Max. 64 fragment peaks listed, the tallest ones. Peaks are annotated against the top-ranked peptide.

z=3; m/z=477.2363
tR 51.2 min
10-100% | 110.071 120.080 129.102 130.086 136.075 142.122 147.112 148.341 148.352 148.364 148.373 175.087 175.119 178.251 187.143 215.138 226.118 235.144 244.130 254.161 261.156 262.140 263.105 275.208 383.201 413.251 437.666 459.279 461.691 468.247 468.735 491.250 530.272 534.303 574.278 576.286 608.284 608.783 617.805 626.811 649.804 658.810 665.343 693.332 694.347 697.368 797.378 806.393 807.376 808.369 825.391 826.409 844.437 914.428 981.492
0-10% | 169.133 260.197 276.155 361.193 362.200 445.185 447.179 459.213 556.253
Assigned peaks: 110.07 is imm. H, 120.08 is imm. F, 129.10 is y1-18, 130.09 is y1-17, 136.08 is imm. Y, 147.11 is y1, 187.14 is a2, 215.14 is b2, 275.21 is y2, 491.25 is y7^2+, 534.30 is y4, 556.25 is y8-17^2+, 576.29 is y9-64^2+, 608.28 is y9^2+, 608.78 is y9^2+ iso1, 626.81 is y10-64^2+, 649.80 is y10-18^2+, 658.81 is y10^2+, 697.37 is y5, 844.44 is y6, 981.49 is y7
Best hit: LTSM[Oxidation]HFYGW[Oxidation]KK - very weak; or ITSM[Oxidation]HFYGW[Oxidation]KK - very weak

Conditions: The sample: organism: Saccharomyces cerevisiae. Protein digestion was performed with trypsin. Peptides were fragmented with HCD.